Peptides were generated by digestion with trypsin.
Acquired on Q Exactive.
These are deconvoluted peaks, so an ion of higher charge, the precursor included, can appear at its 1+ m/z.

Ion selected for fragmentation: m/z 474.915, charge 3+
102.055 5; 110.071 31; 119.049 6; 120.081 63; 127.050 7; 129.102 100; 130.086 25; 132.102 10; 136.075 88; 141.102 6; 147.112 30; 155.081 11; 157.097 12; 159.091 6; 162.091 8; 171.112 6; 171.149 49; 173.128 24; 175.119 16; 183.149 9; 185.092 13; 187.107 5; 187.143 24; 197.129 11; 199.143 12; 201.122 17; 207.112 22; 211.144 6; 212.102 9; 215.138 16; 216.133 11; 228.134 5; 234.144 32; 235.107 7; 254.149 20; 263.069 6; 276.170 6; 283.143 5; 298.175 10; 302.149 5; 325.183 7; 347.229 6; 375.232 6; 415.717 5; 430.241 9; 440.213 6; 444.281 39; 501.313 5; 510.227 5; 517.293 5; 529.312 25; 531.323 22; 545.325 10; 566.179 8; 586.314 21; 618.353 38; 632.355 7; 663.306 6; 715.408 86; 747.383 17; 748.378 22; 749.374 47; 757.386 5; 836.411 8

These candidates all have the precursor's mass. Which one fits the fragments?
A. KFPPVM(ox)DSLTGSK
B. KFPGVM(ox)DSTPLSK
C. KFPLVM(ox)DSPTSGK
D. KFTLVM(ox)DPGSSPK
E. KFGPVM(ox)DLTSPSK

Choose B, KFPGVM(ox)DSTPLSK.

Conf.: very high, 99%
What each peak is: 147.112 (y1) | 234.144 (y2) | 347.229 (y3) | 444.281 (y4) | 545.325 (y5) | 632.355 (y6) | 747.383 (y7) | 276.170 (b2) | 430.241 (b4) | 529.312 (b5) | 129.102 (y1-H2O) | 130.086 (y1-NH3) | 216.133 (y2-H2O) | 207.112 (b4-NH3^2+) | 501.313 (a5) | 254.149 (int. PGV) | 298.175 (int. PLS) | 302.149 (int. FPG) | 120.081 (immonium F)